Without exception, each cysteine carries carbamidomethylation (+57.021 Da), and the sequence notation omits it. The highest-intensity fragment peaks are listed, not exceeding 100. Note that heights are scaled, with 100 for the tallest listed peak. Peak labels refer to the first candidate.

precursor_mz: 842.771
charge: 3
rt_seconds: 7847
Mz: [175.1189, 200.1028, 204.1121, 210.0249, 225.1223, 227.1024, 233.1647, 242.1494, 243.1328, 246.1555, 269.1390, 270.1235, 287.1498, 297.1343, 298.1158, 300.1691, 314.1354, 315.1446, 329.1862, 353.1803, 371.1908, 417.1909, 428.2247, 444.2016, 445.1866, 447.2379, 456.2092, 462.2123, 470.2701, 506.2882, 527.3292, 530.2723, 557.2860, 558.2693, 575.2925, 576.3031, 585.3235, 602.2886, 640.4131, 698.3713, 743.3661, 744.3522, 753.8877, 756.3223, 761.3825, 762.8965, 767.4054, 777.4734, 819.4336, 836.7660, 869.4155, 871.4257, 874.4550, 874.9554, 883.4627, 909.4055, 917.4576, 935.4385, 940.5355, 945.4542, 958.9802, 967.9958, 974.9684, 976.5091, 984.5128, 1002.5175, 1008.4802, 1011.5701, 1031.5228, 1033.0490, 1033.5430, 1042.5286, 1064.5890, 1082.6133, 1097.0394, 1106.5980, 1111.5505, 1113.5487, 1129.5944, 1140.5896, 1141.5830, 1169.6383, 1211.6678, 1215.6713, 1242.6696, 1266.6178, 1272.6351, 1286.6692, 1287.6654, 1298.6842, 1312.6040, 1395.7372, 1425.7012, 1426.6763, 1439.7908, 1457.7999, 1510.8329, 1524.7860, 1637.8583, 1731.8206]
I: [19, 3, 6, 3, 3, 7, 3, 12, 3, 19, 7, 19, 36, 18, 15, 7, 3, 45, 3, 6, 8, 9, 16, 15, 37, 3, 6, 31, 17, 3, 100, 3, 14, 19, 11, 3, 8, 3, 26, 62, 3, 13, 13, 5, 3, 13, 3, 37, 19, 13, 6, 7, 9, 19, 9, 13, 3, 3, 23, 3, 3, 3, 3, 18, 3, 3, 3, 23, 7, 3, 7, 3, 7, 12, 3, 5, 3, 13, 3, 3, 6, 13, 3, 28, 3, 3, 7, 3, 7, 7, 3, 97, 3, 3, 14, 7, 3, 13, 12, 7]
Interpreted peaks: 175.1189 (y1), 225.1223 (internal-LE-H2O), 227.1024 (internal-EP), 242.1494 (internal-QL), 243.1328 (internal-LE), 287.1498 (a2), 297.1343 (b2-H2O), 298.1158 (b2-NH3), 300.1691 (internal-LW), 314.1354 (internal-PES), 315.1446 (b2), 353.1803 (internal-QLE-H2O), 371.1908 (internal-QLE), 444.2016 (b3-H2O), 445.1866 (b3-NH3), 447.2379 (internal-WFL), 456.2092 (internal-PESAA), 462.2123 (b3), 506.2882 (y9²⁺), 527.3292 (y5), 557.2860 (b4-H2O), 558.2693 (b4-NH3), 575.2925 (b4), 585.3235 (y11²⁺), 640.4131 (y6), 698.3713 (y13²⁺), 743.3661 (b5-H2O), 744.3522 (b5-NH3), 753.8877 (y14-H2O²⁺), 761.3825 (b5), 762.8965 (y14²⁺), 777.4734 (y7), 819.4336 (y15²⁺), 836.7660 (parent-H2O³⁺), 871.4257 (b6-H2O), 874.4550 (y16-H2O²⁺), 874.9554 (y16-NH3²⁺), 883.4627 (y16²⁺), 935.4385 (b15-NH3²⁺), 940.5355 (y8), 967.9958 (y17-NH3²⁺), 976.5091 (y17²⁺), 984.5128 (b7-H2O), 1002.5175 (b7), 1011.5701 (y9), 1033.0490 (y18²⁺), 1082.6133 (y10), 1113.5487 (b8-H2O), 1169.6383 (y11), 1298.6842 (y12), 1395.7372 (y13), 1426.6763 (b11-H2O), 1524.7860 (y14), 1637.8583 (y15), 1731.8206 (b14-H2O)
Matches:
1. QWFLWQLEPESAAYHIPAALR, 99%
Monoisotopic mass: 2525.2856 Da
Matched intensity: 77%
Species: Pseudomonas aeruginosa

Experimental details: Species of origin: Pseudomonas aeruginosa PAO1. The sample: strain: PAO1; material: cell lysate; medium: iron-starvation medium. For digestion, trypsin was used. The instrument in this experiment was Q Exactive.